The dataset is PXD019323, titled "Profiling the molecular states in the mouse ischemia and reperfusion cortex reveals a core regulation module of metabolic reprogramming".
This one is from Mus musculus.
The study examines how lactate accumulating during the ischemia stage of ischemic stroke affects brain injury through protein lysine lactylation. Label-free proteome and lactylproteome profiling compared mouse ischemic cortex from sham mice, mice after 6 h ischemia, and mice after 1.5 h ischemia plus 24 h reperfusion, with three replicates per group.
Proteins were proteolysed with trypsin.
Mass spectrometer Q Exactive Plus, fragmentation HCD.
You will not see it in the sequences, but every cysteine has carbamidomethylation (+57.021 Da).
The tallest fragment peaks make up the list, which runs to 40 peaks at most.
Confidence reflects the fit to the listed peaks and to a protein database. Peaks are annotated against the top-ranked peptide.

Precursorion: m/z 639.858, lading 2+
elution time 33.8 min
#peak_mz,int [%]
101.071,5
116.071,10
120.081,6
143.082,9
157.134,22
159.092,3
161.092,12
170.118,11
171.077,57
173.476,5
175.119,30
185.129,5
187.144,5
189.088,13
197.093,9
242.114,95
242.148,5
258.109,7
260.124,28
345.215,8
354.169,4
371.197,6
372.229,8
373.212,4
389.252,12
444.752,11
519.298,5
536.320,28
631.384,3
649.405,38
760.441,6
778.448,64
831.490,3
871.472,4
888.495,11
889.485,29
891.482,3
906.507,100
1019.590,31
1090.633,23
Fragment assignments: y1 = 175.119 | y2 = 389.252 | y3 = 536.320 | y4 = 649.405 | y5 = 778.448 | y6 = 906.507 | y7 = 1019.590 | y8 = 1090.633 | b2 = 189.088 | b3 = 260.124 | b4 = 373.212 | y2-NH3 = 372.229 | y3-NH3 = 519.298 | y5-H2O = 760.441 | y6-H2O = 888.495 | y6-NH3 = 889.485 | y6-H2O²⁺ = 444.752 | b2-H2O = 171.077 | b3-H2O = 242.114 | a2 = 161.092 | a4 = 345.215 | internal AI-CO = 157.134 | internal AI = 185.129 | internal IQ = 242.148 | internal QE = 258.109 | immonium Q = 101.071 | immonium F = 120.081
Candidate peptides:
#1 STAIQELFK[hydroxyisobutyryl]R (0.90)
Calculated mass: 1277.6980 Da
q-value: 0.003
Order not fixed by the main ion series: S1-T2